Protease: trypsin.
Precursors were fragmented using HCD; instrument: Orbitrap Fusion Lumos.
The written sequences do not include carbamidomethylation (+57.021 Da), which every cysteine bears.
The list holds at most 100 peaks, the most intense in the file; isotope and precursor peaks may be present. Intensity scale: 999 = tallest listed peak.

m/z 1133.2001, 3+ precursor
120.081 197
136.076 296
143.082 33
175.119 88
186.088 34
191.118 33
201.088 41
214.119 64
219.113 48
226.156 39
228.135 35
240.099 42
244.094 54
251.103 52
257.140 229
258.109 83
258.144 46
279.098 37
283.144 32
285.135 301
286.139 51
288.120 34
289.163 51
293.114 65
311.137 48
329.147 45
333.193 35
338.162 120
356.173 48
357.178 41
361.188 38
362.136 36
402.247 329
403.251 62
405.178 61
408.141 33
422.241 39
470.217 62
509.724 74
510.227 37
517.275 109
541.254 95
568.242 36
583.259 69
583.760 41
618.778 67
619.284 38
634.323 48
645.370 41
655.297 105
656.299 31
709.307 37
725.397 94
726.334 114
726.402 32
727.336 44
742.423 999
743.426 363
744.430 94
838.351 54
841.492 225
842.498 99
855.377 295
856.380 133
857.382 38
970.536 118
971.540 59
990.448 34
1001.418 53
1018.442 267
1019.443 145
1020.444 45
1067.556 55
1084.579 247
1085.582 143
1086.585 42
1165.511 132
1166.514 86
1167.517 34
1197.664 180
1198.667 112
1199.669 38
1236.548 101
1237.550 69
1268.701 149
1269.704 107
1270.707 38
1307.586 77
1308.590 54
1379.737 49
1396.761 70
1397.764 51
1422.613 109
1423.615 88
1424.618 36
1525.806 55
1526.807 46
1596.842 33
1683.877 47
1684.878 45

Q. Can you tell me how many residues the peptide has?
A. 30 residues long.

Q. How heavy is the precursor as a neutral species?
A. Multiplying (m/z − 1.00728) by 3 gives a neutral mass of 3396.578 Da.

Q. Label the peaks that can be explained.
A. [(175.119, "y1 +R"), (289.163, "y2 +N"), (402.247, "y3 +L"), (517.275, "y4 +D"), (645.370, "y5 +K"), (742.423, "y6 +P"), (841.492, "y7 +V"), (970.536, "y8 +E"), (1084.579, "y9 +N"), (1197.664, "y10 +L"), (1268.701, "y11 +A"), (1396.761, "y12 +Q"), (1525.806, "y13 +E"), (1596.842, "y14 +A"), (1683.877, "y15 +S"), (285.135, "b2 +HF"), (356.173, "b3 +A"), (470.217, "b4 +N"), (541.254, "b5 +A"), (655.297, "b6 +N"), (726.334, "b7 +A"), (855.377, "b8 +E"), (1018.442, "b9 +Y"), (509.724, "b9^2+"), (1165.511, "b10 +F"), (583.259, "b10^2+"), (1236.548, "b11 +A"), (618.778, "b11^2+"), (1307.586, "b12 +A"), (1422.613, "b13 +D"), (1001.418, "b18^2+"), (725.397, "y6-17"), (1067.556, "y9-17"), (1379.737, "y12-17"), (338.162, "b3-18"), (709.307, "b7-17"), (838.351, "b8-17"), (257.140, "a2"), (990.448, "a9"), (143.082, "internal AA"), (186.088, "internal AN"), (191.118, "internal FA-28"), (201.088, "internal AE"), (219.113, "internal FA"), (226.156, "internal PK"), (228.135, "internal LN"), (240.099, "internal EQ-18"), (244.094, "internal NE"), (251.103, "internal DY-28"), (258.109, "internal EQ"), (279.098, "internal DY"), (288.120, "internal ESA"), (293.114, "internal EY"), (311.137, "internal AEQ-18"), (329.147, "internal AEQ"), (357.178, "internal LNE"), (405.178, "internal FAAD"), (408.141, "internal DYE"), (120.081, "F immonium"), (136.076, "Y immonium"), (258.144, "a2 13C"), (286.139, "b2 13C"), (403.251, "y3 13C"), (510.227, "b9^2+ 13C"), (583.760, "b10^2+ 13C"), (619.284, "b11^2+ 13C"), (656.299, "b6 13C"), (726.402, "y6-17 13C"), (727.336, "b7 13C"), (743.426, "y6 13C"), (744.430, "y6 13C2"), (842.498, "y7 13C"), (856.380, "b8 13C"), (857.382, "b8 13C2"), (971.540, "y8 13C"), (1019.443, "b9 13C"), (1020.444, "b9 13C2"), (1085.582, "y9 13C"), (1086.585, "y9 13C2"), (1166.514, "b10 13C"), (1167.517, "b10 13C2"), (1198.667, "y10 13C"), (1199.669, "y10 13C2"), (1237.550, "b11 13C"), (1269.704, "y11 13C"), (1270.707, "y11 13C2"), (1308.590, "b12 13C"), (1397.764, "y12 13C"), (1423.615, "b13 13C"), (1424.618, "b13 13C2"), (1526.807, "y13 13C"), (1684.878, "y15 13C")]

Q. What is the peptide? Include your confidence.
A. HFANANAEYFAADYESAEQALNEVPKDLNR, probability 99%

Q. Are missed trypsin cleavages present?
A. Yes: after K26 (1 in all).